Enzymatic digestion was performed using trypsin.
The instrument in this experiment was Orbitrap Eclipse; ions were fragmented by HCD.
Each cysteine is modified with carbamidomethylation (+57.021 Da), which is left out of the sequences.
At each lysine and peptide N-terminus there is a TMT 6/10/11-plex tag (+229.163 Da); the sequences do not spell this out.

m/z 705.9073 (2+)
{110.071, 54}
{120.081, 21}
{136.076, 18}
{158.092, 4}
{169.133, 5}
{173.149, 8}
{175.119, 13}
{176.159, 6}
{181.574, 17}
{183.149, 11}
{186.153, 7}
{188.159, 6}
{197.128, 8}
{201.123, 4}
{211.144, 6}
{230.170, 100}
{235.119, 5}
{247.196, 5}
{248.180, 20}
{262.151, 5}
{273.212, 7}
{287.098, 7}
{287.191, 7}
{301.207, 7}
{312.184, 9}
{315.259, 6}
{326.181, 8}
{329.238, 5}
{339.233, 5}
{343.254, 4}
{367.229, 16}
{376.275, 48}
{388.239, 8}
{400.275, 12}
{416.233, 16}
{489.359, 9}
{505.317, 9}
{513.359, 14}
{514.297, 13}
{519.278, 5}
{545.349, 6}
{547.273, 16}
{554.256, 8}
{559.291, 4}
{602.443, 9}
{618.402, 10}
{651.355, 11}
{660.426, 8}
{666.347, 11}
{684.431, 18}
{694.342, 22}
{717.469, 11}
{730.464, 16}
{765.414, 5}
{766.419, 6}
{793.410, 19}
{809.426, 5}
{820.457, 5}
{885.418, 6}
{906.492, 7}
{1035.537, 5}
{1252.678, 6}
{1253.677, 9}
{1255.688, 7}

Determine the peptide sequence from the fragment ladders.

The precursor's neutral mass is 1409.800 Da, given m/z 705.9073 and charge 2+.

The y series is read from the C-terminus and starts from water plus a proton (19.018):
y1 376.275: +357.257 = K(+229.16)
y2 505.317: +129.042 = E
y3 618.402: +113.085 = L/I
y4 717.469: +99.067 = V
The whole peptide (MH+) lies 693.34 above the last y ion, matching residues not identified by this step

Here is the b series, read from the N-terminus and starting from a proton (1.007):
b1 287.191: +286.184 = G with the terminal +229.16
b2 416.233: +129.042 = E
b3 547.273: +131.040 = M
b4 694.342: +147.069 = F
b5 793.410: +99.068 = V
b6 906.492: +113.082 = L/I
b7 1035.537: +129.045 = E
From the end of the b ladder to the whole peptide (MH+, less water): 357.26 = K(+229.16)

Peptide: GEMFVLEK | calculated mass: 1409.799 Da. The masses do not tell L from I, so that choice is not read from the ladders.

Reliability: 99%
Fragment annotation: 230.170 -> intact tag | 376.275 -> y1 | 694.342 -> b4 | 120.081 -> immonium F | 793.410 -> b5 | 416.233 -> b2 | 547.273 -> b3 | 717.469 -> y4 | 666.347 -> a4 | 618.402 -> y3 | 505.317 -> y2 | 388.239 -> a2 | 287.191 -> b1 | 906.492 -> b6 | 519.278 -> a3 | 1035.537 -> b7 | 765.414 -> a5